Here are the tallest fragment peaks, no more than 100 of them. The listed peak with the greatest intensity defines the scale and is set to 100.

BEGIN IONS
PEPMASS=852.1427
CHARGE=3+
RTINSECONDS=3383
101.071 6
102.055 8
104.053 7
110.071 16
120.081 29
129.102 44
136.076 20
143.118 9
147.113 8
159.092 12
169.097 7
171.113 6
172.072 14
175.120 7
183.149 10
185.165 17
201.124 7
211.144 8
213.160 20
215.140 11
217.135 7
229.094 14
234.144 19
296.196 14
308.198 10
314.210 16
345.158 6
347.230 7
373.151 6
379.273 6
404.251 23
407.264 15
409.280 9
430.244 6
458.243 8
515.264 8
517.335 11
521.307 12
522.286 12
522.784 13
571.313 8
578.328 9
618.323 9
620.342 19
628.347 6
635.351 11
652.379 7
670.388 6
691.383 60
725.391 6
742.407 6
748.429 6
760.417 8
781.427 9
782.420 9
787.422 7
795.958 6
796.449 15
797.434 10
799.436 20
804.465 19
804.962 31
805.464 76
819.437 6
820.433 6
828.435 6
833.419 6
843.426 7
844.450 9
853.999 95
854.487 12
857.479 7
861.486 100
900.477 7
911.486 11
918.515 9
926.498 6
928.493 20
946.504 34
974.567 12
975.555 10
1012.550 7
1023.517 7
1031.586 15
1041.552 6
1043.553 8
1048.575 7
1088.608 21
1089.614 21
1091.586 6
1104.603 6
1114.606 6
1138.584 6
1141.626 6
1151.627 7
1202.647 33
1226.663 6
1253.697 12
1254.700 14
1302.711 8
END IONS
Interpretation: VLTLGWEFPPLVNGGLGIACLGLSK [near certain]
PTMs: none
Monoisotopic mass: 2553.4029 Da
Matched intensity: 63%
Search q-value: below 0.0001
Order not fixed by the main ion series: V1-L2, L4-W6, P10-L11
Labelled peaks:
| m/z | ion |
|---|---|
| 861.486 | y9 |
| 691.383 | y7 |
| 129.102 | y1-H2O |
| 946.504 | b8 |
| 1202.647 | y13 |
| 804.962 | y17++ |
| 120.081 | Imm-F |
| 404.251 | y4 |
| 1089.614 | y12 isotope |
| 1088.608 | y12 |
| 213.160 | b2 |
| 928.493 | b8-H2O |
| 799.436 | b7 |
| 620.342 | y6 |
| 804.465 | y8 |
| 234.144 | y2 |
| 185.165 | a2 |
| 314.210 | b3 |
| 796.449 | y17-NH3++ |
| 407.264 | internal PPLV |
| 1031.586 | y11 |
| 1254.700 | b11 isotope |
| 172.072 | internal NG |
| 229.094 | internal NGG |
| 296.196 | b3-H2O |
| 521.307 | internal PPLVN |
| 974.567 | y10 |
| 1253.697 | b11 |
| 159.092 | Imm-W |
| 517.335 | y5 |
| 215.140 | internal LT |
| 183.149 | internal PL-CO |
| 308.198 | internal PPL |
| 143.118 | internal LG-CO |
| 781.427 | b7-H2O |
| 918.515 | a8 |
| 409.280 | b4-H2O |
| 844.450 | y9-NH3 |
| 578.328 | internal PPLVNG |
| 102.055 | Imm-E |
| 1043.553 | b9 |
| 147.113 | y1 |
| 211.144 | internal PL |
| 458.243 | internal TLGW |
| 347.230 | y3 |
| 201.124 | internal LS |
| 652.379 | b6-H2O |
| 795.958 | y17-H2O++ |
| 373.151 | internal GWE |
| 345.158 | internal GIAC |
| 670.388 | b6 |
| 171.113 | internal LG |

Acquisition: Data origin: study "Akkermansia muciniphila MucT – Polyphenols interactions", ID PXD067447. The sample under study is from Akkermansia muciniphila ATCC BAA-835. Experimental condition: strain: MucT (ATCC BAA-835); material: cells; medium: basal medium; treatment: vehicle control; time: 21 h. Digestion enzyme: trypsin. The instrument was Orbitrap Exploris 480, and the fragmentation method was HCD.